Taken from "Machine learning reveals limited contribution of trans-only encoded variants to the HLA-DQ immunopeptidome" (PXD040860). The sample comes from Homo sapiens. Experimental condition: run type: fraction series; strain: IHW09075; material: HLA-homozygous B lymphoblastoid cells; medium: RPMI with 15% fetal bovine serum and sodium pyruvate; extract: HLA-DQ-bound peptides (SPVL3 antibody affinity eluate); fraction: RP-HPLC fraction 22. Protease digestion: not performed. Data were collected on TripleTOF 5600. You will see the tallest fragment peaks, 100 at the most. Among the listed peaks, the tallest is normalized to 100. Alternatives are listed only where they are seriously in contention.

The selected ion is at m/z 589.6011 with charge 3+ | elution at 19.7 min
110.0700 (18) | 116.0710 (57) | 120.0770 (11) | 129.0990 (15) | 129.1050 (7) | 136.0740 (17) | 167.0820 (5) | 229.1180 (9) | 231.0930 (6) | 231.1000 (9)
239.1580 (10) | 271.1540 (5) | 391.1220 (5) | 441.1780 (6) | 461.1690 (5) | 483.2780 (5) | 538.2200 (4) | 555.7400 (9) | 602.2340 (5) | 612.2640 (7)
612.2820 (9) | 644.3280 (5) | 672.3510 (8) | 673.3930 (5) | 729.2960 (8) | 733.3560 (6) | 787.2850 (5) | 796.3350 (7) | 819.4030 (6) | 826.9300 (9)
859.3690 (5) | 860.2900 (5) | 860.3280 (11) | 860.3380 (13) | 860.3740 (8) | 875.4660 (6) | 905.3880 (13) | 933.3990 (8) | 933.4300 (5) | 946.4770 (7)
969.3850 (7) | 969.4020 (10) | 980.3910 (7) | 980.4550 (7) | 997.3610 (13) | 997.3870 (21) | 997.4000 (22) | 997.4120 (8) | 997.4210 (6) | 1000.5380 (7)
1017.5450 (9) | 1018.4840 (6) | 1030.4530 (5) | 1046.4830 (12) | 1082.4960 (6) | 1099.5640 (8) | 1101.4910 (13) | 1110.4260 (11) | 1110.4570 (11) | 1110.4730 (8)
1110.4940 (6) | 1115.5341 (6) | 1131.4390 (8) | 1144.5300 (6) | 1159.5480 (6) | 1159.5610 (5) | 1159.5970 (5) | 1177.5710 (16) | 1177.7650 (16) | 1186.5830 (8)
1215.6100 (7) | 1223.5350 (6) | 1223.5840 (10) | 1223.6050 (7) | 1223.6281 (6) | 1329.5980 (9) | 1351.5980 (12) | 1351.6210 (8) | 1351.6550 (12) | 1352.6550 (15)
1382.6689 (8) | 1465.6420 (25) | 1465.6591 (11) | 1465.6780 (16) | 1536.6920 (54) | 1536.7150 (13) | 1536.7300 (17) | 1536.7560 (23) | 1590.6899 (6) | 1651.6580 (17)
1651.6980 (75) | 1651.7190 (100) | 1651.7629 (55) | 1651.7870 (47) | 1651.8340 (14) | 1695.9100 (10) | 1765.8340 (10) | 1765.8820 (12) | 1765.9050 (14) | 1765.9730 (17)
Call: M[Oxidation]TEDHVMHLLQNADP - 55%; or MTEDHVM[Oxidation]HLLQNADP - 40%
Same sequence; the site is what is uncertain.
Species: Homo sapiens
Annotation for the leading candidate: immonium H = 110.0700; y1 = 116.0710; y2 = 231.1000; b9 2+ = 555.7400; b10 2+ = 612.2820; b6 = 729.2960; b7-CH4SO = 796.3350; b7 = 860.3280; b8-CH4SO = 933.3990; a8 = 969.4020; b8 = 997.3870; b9-CH4SO = 1046.4830; b9 = 1110.4730; b10-CH4SO = 1159.5610; b11 = 1351.6210; b12 = 1465.6591; b13 = 1536.6920; b14 = 1651.7190